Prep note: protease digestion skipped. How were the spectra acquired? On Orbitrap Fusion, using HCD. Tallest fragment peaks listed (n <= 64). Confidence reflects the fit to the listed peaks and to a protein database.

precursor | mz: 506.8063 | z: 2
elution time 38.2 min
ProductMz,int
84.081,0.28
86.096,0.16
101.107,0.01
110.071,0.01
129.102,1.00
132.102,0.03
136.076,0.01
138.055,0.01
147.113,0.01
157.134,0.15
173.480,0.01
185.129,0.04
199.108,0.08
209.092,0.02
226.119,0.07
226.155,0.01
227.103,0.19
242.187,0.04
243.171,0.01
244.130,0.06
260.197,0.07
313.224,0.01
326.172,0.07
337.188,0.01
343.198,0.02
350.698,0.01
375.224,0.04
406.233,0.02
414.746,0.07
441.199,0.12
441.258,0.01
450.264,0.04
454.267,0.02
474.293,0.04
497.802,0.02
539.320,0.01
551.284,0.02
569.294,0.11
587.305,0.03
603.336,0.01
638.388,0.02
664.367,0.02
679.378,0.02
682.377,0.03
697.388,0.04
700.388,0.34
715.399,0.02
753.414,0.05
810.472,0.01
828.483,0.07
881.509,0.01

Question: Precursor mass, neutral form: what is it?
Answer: Neutral mass: 1011.598 Da; formula: (m/z − 1.00728) × 2.

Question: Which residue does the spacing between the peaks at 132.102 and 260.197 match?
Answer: Difference 128.095, in line with lysine (K) (residue mass 128.095).

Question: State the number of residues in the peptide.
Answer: It contains 9 residues.

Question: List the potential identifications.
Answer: ALKPEVDKL (high, 99%)

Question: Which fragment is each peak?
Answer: 132.102 y1; 260.197 y2; 375.224 y3; 474.293 y4; 603.336 y5; 700.388 y6; 350.698 y6(2+); 828.483 y7; 414.746 y7(2+); 185.129 b2; 313.224 b3; 539.320 b5; 638.388 b6; 753.414 b7; 881.509 b8; 441.258 b8(2+); 242.187 y2-H2O; 243.171 y2-NH3; 682.377 y6-H2O; 810.472 y7-H2O; 406.233 y7-NH3(2+); 157.134 a2; 497.802 p-H2O(2+); 326.172 int PEV; 343.198 int VDK; 441.199 int PEVD; 454.267 int KPEV; 569.294 int PEVDK; 84.081 imm K-NH3; 86.096 imm L/I; 101.107 imm K

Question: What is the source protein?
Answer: Catenin alpha-1 (CTNNA1, P35221), residues 179 to 187.

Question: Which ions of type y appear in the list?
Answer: y1, y2, y3, y4, y5, y6 and y7.